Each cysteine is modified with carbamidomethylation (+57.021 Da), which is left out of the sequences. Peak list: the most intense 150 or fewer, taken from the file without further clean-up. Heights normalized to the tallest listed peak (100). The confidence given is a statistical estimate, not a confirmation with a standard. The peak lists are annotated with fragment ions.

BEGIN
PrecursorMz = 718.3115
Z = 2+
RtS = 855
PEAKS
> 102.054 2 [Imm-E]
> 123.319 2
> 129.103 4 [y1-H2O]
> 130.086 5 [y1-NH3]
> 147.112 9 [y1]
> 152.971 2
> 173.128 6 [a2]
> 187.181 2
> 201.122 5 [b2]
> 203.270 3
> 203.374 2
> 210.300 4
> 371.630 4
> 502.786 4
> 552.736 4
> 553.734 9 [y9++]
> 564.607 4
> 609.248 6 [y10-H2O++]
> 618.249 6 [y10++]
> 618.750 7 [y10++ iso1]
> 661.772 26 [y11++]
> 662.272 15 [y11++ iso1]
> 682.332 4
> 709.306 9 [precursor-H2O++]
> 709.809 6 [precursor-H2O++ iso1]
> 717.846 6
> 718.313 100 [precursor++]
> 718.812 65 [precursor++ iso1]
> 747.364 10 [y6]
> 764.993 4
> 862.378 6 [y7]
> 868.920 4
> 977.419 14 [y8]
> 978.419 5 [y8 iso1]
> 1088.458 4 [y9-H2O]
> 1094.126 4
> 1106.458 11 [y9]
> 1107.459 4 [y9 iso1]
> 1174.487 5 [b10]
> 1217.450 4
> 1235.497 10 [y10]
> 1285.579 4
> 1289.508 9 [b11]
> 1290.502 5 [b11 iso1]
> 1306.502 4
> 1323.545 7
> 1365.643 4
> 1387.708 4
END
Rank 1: LSEEDDEREADK, very high, 99%
Chemical formula: C56H90N16O28; Matched intensity: 82%; Backbone bonds with an ion: 8 of 11; Order not shown by the fragments: E7-A10

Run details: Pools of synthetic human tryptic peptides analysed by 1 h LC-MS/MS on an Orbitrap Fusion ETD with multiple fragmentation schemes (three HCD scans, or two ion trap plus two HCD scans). Sample details: run type: standard. MS/MS fragmentation: HCD. Material: synthetic peptides.